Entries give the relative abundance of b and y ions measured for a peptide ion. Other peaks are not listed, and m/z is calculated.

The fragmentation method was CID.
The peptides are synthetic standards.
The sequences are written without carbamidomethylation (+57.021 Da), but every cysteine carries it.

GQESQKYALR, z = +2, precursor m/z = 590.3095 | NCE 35
175.12	8	y1
186.09	16	b2
288.20	11	y2
315.13	13	b3
325.70	1	y5 2+
359.24	46	y3
389.73	1	y6 2+
402.16	5	b4
433.25	33	y7 2+
497.77	55	y8 2+
503.25	1	b9 2+
522.30	100	y4
530.22	11	b5
561.80	9	y9 2+
650.40	60	y5
658.32	5	b6
778.46	35	y6
821.38	24	b7
865.49	79	y7
892.42	10	b8
994.53	56	y8
1005.50	20	b9

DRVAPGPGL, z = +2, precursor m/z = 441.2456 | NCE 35
132.10	2	y1
189.12	1	y2
221.62	1	b4 2+
270.15	1	b5 2+
272.14	10	b2
286.18	100	y3
343.20	22	y4
347.19	10	b7 2+
371.20	22	b3
375.70	23	b8 2+
511.29	5	y6
539.29	4	b5
596.32	32	b6
610.36	2	y7
693.37	1	b7
750.39	18	b8
766.46	1	y8

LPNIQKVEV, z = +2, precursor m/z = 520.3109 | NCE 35
211.14	6	b2
247.13	6	y2
325.19	8	b3
346.20	2	y3
347.72	1	b6 2+
358.22	1	y6 2+
397.25	3	b7 2+
415.24	3	y7 2+
438.27	12	b4
461.77	57	b8 2+
463.77	100	y8 2+
474.29	10	y4
566.33	13	b5
602.35	21	y5
694.42	7	b6
715.43	7	y6
793.49	19	b7
829.48	20	y7
922.54	13	b8
926.53	5	y8

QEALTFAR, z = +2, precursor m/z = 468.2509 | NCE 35
175.12	4	y1
246.16	14	y2
258.11	6	b2
304.18	1	y5 2+
329.15	3	b3
339.70	2	y6 2+
393.22	44	y3
404.22	1	y7 2+
442.23	3	b4
494.27	100	y4
543.28	1	b5
607.36	11	y5
678.39	19	y6
690.35	1	b6
761.38	1	b7
807.44	1	y7

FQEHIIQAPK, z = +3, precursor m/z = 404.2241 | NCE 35
147.11	2	y1
222.13	1	y4 2+
244.17	8	y2
271.62	5	b4 2+
276.13	23	b2
278.68	4	y5 2+
315.20	9	y3
328.16	9	b5 2+
335.22	15	y6 2+
384.71	6	b6 2+
405.18	1	b3
443.26	31	y4
448.73	4	b7 2+
468.27	100	y8 2+
484.25	3	b8 2+
532.30	26	y9 2+
532.78	19	b9 2+
542.24	27	b4
556.35	39	y5
655.32	8	b5
669.43	13	y6
768.40	2	b6
806.49	1	y7
896.46	1	b7
935.53	1	y8
967.50	2	b8